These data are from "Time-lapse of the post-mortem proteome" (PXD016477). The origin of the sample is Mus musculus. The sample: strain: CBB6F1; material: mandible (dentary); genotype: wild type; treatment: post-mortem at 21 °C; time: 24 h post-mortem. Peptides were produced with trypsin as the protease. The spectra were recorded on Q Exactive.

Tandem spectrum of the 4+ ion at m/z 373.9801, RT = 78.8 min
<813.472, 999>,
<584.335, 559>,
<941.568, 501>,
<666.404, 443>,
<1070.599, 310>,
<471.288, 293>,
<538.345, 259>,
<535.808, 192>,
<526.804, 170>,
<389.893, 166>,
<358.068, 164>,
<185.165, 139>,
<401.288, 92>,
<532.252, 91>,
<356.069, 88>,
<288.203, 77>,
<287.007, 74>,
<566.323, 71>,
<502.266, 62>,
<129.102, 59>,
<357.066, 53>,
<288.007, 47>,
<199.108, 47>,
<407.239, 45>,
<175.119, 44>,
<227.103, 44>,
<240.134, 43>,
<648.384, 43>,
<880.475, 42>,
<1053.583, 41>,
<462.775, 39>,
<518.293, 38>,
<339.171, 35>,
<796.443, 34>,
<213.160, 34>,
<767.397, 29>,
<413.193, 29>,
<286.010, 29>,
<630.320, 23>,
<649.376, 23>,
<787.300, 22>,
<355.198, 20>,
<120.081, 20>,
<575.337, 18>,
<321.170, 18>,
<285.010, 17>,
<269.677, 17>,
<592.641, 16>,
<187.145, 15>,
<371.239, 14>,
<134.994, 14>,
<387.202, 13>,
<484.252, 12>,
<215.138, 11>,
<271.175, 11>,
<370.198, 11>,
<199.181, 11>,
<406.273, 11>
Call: LVIPEKFQHILR [99%]
Elemental formula: C71H117N19O16; Precursor error: -0.9 ppm; Backbone bonds with an ion: 10 of 11; Specificity: one end was not made by the enzyme
Ion assignments:
- immonium F, 120.08
- y1, 175.12
- a2, 185.17
- int(PE-CO), 199.11
- b2, 213.16
- int(PE), 227.10
- y4++, 269.68
- y2-NH3, 271.18
- y2, 288.20
- int(PEK), 355.20
- y9+++, 389.89
- y3, 401.29
- y6++, 407.24
- int(FQH), 413.19
- y7-NH3++, 462.78
- y7++, 471.29
- int(PEKF), 502.27
- y8-H2O++, 526.80
- y8++, 535.81
- y4, 538.35
- y9++, 584.34
- y5-NH3, 649.38
- y5, 666.40
- y6-NH3, 796.44
- y6, 813.47
- y7, 941.57
- y8-NH3, 1053.58